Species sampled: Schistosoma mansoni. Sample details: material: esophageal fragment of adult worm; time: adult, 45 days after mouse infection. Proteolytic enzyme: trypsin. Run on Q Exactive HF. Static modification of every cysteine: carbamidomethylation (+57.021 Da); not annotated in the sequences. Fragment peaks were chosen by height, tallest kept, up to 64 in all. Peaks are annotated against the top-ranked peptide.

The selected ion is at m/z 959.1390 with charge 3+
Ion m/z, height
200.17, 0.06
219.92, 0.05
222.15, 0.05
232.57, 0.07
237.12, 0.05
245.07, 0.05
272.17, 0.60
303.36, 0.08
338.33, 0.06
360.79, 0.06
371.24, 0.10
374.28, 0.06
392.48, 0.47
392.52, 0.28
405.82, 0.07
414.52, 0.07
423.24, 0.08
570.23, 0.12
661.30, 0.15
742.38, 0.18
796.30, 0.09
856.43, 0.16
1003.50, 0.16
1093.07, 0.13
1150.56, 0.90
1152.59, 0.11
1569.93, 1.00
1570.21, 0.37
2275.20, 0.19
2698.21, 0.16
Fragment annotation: 272.17 y2, 371.24 y3, 742.38 y6, 856.43 y7, 1003.50 y8, 1150.56 y9
First choice: VAYTANTPGPYYTVQVFFNNQEVPR (90%)
Mods: none
Chemical formula: C133H191N33O39
Calculated mass: 2874.3977 Da
Mass error: -0.9 ppm
Cleavages seen: 6 of 24
Neutral mass: 2874.395 Da